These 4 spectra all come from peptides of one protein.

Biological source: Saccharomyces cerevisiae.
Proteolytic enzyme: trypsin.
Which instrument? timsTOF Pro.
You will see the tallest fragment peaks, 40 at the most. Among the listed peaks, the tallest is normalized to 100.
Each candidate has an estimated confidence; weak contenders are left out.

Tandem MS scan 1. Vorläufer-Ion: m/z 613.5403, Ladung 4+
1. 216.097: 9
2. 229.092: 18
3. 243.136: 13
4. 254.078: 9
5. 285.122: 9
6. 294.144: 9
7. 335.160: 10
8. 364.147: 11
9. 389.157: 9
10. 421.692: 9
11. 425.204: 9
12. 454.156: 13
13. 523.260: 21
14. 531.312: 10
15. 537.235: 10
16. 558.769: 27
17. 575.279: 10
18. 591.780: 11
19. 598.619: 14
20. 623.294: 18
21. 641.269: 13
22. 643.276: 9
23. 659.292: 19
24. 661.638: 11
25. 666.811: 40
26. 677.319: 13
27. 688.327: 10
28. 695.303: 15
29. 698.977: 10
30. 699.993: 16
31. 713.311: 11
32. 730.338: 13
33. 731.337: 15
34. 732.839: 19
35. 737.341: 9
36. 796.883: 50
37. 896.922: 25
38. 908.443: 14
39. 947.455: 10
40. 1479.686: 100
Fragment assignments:
908.443 → y7+
523.260 → y8++ +H
558.769 → y9++ +A
623.294 → y10++ +E
666.811 → y11++ +S
1479.686 → y12+ +F
796.883 → y13++ +I
896.922 → y15++ +AE
947.455 → y16++ +T
243.136 → b2+ +EL
659.292 → b6+
730.338 → b7+ +A
731.337 → y12-H2O++
713.311 → b7-NH3+
229.092 → internal-NN
364.147 → internal-FSE
Proposed sequence: ELNNSTAEIFSEAHDDFVEKR - very strong, 99%

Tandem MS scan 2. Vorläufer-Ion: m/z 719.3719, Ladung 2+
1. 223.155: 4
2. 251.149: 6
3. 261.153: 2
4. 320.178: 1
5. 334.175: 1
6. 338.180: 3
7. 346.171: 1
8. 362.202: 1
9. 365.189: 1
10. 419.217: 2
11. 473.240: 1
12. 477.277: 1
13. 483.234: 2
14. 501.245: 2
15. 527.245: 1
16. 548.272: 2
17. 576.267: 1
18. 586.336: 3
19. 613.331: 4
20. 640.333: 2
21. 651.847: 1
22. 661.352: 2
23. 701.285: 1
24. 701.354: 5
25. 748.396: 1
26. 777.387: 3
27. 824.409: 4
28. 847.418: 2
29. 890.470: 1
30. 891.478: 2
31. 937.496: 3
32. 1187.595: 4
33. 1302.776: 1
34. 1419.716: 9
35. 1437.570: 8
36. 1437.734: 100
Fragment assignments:
261.153 → y2+ +NK
362.202 → y3+ +T
419.217 → y4+ +G
548.272 → y5+ +E
661.352 → y6+ +L
824.409 → y7+ +Y
937.496 → y8+ +L
1187.595 → y10+ +SY
251.149 → b2+ +HL
338.180 → b3+ +S
501.245 → b4+ +Y
777.387 → b6+ +LY
890.470 → b7+ +L
320.178 → b3-H2O+
483.234 → b4-H2O+
223.155 → a2+
1437.734 → parent+
527.245 → internal-SYLY
891.478 → b7+ M+1
Proposed sequence: HLSYLYLEGTNK - very strong, 99%

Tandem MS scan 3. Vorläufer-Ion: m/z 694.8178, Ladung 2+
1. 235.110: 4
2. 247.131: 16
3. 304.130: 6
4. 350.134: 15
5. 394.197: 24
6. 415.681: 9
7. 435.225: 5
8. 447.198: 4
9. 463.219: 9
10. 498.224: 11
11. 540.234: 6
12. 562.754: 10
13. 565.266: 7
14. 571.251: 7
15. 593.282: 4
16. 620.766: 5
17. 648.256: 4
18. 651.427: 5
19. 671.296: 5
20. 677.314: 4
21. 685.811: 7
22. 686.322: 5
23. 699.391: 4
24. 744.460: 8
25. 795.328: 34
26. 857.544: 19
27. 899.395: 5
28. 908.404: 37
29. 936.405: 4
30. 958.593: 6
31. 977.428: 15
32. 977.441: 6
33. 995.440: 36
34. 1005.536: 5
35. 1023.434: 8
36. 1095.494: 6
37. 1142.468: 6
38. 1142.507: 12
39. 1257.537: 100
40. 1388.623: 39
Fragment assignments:
247.131 → y2+ +DI
394.197 → y3+ +F
235.110 → b2+ +FS
565.266 → b5+ +SSR
795.328 → b7+ +DD
908.404 → b8+ +I
995.440 → b9+ +S
498.224 → b9++
1142.507 → b10+ +F
1257.537 → b11+ +D
463.219 → y4-H2O+
304.130 → b3-H2O+
977.428 → b9-H2O+
562.754 → b10-H2O++
620.766 → b11-NH3++
685.811 → parent-H2O++
1388.623 → parent+
350.134 → internal-SFD
Proposed sequence: FSSSRDDISFDI - very strong, 99%

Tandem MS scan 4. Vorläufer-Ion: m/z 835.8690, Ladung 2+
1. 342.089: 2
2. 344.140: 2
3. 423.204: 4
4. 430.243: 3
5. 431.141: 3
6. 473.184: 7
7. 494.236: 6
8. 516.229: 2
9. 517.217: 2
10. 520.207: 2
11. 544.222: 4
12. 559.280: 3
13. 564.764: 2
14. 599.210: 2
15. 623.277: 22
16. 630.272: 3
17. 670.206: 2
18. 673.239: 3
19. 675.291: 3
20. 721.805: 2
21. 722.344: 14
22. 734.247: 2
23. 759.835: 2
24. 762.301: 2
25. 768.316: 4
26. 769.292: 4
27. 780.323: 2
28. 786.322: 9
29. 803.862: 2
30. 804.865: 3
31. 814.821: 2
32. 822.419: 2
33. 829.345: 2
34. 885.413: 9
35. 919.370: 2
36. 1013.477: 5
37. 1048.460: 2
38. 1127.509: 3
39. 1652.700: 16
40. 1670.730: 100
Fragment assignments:
423.204 → y3+ +TM[Oxidation]R
494.236 → y4+ +A
623.277 → y5+ +E
722.344 → y6+ +V
885.413 → y7+ +Y
1013.477 → y8+ +Q
1127.509 → y9+ +N
721.805 → y12++ +DEA
344.140 → b3+ +LDD
473.184 → b4+ +E
544.222 → b5+ +A
786.322 → b7+ +NQ
1048.460 → b9+ +YV
559.280 → y5-CH4SO+
768.316 → b7-H2O+
769.292 → b7-NH3+
516.229 → a5+
803.862 → parent-CH4SO++
1670.730 → parent+
431.141 → internal-DDEA
Proposed sequence: LDDEANQYVEATM[Oxidation]R - very strong, 99%

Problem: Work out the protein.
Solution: Phospholipid-transporting ATPase DRS2 (DRS2, P39524).

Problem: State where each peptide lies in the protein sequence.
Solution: ELNNSTAEIFSEAHDDFVEKR (278-298), HLSYLYLEGTNK (476-487), LDDEANQYVEATMR (731-744), FSSSRDDISFDI (1344-1355).

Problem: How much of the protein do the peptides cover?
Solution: 59 of 1355 residues; coverage 4%.